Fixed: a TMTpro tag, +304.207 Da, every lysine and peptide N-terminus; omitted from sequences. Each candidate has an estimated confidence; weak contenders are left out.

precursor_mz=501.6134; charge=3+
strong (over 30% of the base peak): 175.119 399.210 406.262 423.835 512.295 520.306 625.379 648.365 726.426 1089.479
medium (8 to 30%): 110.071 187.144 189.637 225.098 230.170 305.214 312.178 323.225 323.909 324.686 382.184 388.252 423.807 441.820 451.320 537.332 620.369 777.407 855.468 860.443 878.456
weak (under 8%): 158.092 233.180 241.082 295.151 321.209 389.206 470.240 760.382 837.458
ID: TNQETIISHR, probability 0.99
Formula: C57[13C]7H108N18[15N]2O21
Bond coverage: 9 of 9
Protein: Low-density lipoprotein receptor-related protein 2 (Lrp2, A2ARV4)
Order not shown by the fragments: none
What each peak is: 512.295 [y4], 726.426 [y6], 399.210 [y3], 520.306 [b2], 406.262 [b1], 175.119 [y1], 625.379 [y5], 648.365 [b3], 110.071 [Imm-H], 305.214 [intact tag], 855.468 [y7], 777.407 [b4], 860.443 [b5-H2O], 312.178 [y2], 225.098 [internal-SH], 878.456 [b5], 382.184 [y3-NH3], 620.369 [a3], 295.151 [y2-NH3], 837.458 [y7-H2O], 760.382 [b4-NH3], 158.092 [y1-NH3]

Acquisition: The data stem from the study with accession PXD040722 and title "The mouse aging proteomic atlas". The sample under study is from Mus musculus. Sample conditions: strain: C57BL/6J; genotype: wild type; mixed in run: ages 6, 15, 24 and 30 months. Digested with trypsin. Note that the instrument was Orbitrap Fusion Lumos.